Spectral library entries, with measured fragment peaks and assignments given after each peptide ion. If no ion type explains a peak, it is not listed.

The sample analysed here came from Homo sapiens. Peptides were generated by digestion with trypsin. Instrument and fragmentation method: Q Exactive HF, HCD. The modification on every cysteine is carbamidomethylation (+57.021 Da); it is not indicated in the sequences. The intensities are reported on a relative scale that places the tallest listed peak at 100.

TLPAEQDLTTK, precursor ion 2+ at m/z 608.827
84.045	35 "imm(E-18)",
84.081	41 "imm(K-17)",
86.097	83 "imm(L/I)",
101.071	31 "imm(Q)",
102.055	13 "imm(E)",
129.102	100 "y(1)-18",
130.086	14 "y(1)-17",
147.113	28 "y(1)",
187.144	57 "a(2)",
197.128	7 "b(2)-18",
215.139	24 "b(2)",
501.759	79 "y(9)^2",
541.225	7 "PAEQD internal",
705.383	10 "y(6)",
834.420	16 "y(7)",
905.454	22 "y(8)",
1002.506	35 "y(9)"
Reliability: 99%

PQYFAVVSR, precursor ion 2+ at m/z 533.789
84.045	20 "imm(Q-17)",
101.071	14 "imm(Q)",
120.081	72 "imm(F)",
136.076	19 "imm(Y)",
143.117	16 "AV-28 internal",
171.113	19 "AV internal",
175.119	22 "y(1)",
198.123	31 "a(2)",
226.118	86 "b(2)",
245.126	7 "y(2)-17",
262.151	5 "y(2)",
361.217	9 "y(3)",
382.174	7 "YFA internal",
389.179	15 "b(3)",
460.288	13 "y(4)",
476.255	8 "y(8)-18^2",
525.273	6 "parent-17^2",
531.325	31 "y(5)",
678.393	48 "y(6)",
841.454	100 "y(7)",
952.487	14 "y(8)-17",
969.511	29 "y(8)"
Reliability: 99%